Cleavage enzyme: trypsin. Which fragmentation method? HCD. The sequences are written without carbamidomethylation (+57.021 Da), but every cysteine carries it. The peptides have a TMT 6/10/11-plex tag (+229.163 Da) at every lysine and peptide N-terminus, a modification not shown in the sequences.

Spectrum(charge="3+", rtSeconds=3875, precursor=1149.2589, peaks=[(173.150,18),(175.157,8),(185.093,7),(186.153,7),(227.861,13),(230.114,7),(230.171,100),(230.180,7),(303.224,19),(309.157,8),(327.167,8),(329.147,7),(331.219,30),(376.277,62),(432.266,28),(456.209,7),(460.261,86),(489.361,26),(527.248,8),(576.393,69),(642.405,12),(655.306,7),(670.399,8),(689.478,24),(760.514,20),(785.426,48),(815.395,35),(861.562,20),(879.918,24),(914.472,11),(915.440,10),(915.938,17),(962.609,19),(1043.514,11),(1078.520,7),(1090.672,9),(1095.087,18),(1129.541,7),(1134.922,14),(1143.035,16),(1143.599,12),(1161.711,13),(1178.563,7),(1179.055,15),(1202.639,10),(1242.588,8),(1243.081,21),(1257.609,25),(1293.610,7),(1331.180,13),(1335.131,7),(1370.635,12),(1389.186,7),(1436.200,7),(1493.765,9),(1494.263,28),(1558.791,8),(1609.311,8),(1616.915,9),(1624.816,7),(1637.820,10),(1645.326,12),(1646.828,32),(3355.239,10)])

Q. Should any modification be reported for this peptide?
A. No, none.

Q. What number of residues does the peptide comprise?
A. 27 residues long.

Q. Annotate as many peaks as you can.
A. int TQ at 230.114 | cleaved tag at 230.171 | a1 at 303.224 | int PTQ-H2O at 309.157 | int PTQ at 327.167 | int QEA at 329.147 | b1 at 331.219 | y1 at 376.277 | a2 at 432.266 | int PTQE at 456.209 | b2 at 460.261 | y2 at 489.361 | int PTQEA at 527.248 | y3 at 576.393 | a4 at 642.405 | int PTQEAQ at 655.306 | b4 at 670.399 | y4 at 689.478 | y5 at 760.514 | b5 at 785.426 | b12++ at 815.395 | y6 at 861.562 | b13++ at 879.918 | b6 at 914.472 | b14++ at 915.440 | b14++ 13C at 915.938 | y7 at 962.609 | b7 at 1043.514 | b17++ at 1078.520 | y8 at 1090.672 | y18++ at 1095.087 | b18++ at 1143.035 | y9 at 1161.711 | b19++ at 1178.563 | b19++ 13C at 1179.055 | b20++ at 1242.588 | b20++ 13C at 1243.081 | b9 at 1257.609 | y22++ at 1331.180 | b22-NH3++ at 1335.131 | b23-NH3++ at 1370.635 | y25++ at 1493.765 | y25++ 13C at 1494.263 | y13 at 1616.915

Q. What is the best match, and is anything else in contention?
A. TEPIDEEVDRTDEAPTQEAQTTAISIK - confident

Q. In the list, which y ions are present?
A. y1, y2, y3, y4, y5, y6, y7, y8, y9, y13, y18, y22 and y25.

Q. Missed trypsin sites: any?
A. It contains 1, located after R10.